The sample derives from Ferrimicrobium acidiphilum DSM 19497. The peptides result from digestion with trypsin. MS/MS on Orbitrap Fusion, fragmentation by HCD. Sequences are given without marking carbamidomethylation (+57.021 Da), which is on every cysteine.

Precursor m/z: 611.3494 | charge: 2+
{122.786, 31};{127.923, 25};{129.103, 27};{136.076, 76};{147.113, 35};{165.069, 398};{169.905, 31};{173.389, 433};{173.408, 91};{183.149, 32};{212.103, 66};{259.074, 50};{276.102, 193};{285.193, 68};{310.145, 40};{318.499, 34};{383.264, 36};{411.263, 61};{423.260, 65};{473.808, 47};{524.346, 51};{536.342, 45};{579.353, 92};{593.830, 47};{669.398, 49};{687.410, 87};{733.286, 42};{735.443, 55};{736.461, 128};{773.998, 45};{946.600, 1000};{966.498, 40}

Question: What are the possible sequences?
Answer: {"M[Oxidation]QPLSIIYLK": "very strong, 99%"}

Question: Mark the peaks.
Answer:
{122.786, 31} ?;{127.923, 25} ?;{129.103, 27} y1-H2O+;{136.076, 76} imm. Y;{147.113, 35} y1+;{165.069, 398} ?;{169.905, 31} ?;{173.389, 433} ?;{173.408, 91} ?;{183.149, 32} ?;{212.103, 66} b2-CH4SO+;{259.074, 50} b2-NH3+;{276.102, 193} b2+;{285.193, 68} ?;{310.145, 40} ?;{318.499, 34} ?;{383.264, 36} ?;{411.263, 61} internal PLSI;{423.260, 65} y3+;{473.808, 47} y8++;{524.346, 51} internal PLSII;{536.342, 45} y4+;{579.353, 92} precursor-CH4SO++;{593.830, 47} ?;{669.398, 49} ?;{687.410, 87} internal PLSIIY;{733.286, 42} ?;{735.443, 55} b7-CH4SO+;{736.461, 128} y6+;{773.998, 45} ?;{946.600, 1000} y8+;{966.498, 40} ?

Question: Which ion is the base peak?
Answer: What appears at m/z 946.600 is y8+, namely the last 8 residues (PLSIIYLK), charge 1+.

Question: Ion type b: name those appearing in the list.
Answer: b2.